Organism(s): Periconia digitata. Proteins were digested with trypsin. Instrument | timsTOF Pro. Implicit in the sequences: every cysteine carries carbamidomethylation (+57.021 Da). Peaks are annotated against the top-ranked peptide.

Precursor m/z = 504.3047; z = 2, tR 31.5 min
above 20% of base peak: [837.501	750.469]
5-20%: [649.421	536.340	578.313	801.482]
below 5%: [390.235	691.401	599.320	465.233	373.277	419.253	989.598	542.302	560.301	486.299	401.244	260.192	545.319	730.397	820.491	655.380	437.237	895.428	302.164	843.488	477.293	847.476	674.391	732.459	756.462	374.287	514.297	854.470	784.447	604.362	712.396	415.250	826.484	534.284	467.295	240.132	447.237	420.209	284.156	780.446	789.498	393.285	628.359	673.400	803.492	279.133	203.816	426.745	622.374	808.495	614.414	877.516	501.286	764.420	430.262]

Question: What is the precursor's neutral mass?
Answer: 1006.595 Da; that is (m/z − 1.00728) times 2.

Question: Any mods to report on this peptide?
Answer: The answer is no.

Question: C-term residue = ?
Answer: Lysine (K).

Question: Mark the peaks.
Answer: 240.132 b3-H2O; 260.192 y2; 373.277 y3; 390.235 internal-LYI; 415.250 internal-LSTL; 419.253 y7^2+; 465.233 internal-STLY; 536.340 y4; 649.421 y5; 732.459 y6-H2O; 750.469 y6; 837.501 y7; 843.488 b8-H2O

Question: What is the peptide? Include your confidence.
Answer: GLSTLYILK
Confidence: 0.99
Could also be: none found